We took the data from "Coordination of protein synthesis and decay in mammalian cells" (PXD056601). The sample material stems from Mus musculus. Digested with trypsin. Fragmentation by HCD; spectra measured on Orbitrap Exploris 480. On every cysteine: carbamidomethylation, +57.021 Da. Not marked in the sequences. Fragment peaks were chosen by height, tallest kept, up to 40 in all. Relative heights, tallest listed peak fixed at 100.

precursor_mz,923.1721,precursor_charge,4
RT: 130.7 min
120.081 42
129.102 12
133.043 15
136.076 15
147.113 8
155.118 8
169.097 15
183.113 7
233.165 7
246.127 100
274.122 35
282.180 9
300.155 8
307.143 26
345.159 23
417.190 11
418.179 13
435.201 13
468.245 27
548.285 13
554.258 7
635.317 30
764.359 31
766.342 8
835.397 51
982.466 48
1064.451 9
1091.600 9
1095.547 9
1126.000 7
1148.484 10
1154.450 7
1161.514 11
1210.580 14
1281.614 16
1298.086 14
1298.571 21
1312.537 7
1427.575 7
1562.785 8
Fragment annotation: y(1) at 147.113, y(2) at 307.143, y(3) at 435.201, y(4) at 548.285, y(5) at 635.317, y(6) at 764.359, y(7) at 835.397, y(8) at 982.466, y(9) at 1095.547, y(10) at 1210.580, y(11) at 1281.614, y(14) at 1562.785, b(2) at 274.122, b(3) at 345.159, b(12) at 1312.537, b(13) at 1427.575, b(18)^2 at 1064.451, b(20)^2 at 1148.484, y(1)-H2O at 129.102, y(3)-H2O at 417.190, y(3)-NH3 at 418.179, a(1) at 133.043, a(2) at 246.127, PA internal at 169.097, PAI internal at 282.180, IAD internal at 300.155, PAIAD internal at 468.245, KDFY internal at 554.258, immonium F at 120.081, immonium Y at 136.076
Best hit: CLAGCEGAHEQVDFKDFYPAIADLFAESLQCK (99%)
Mods: only the fixed ones
Chemical formula: C162H241N41O52S3
Calculated monoisotopic mass: 3688.6636 Da
Precursor error: -1.2 ppm
Intensity explained: 87%
Backbone bonds with an ion: 17 of 31
Neutral mass: 3688.659 Da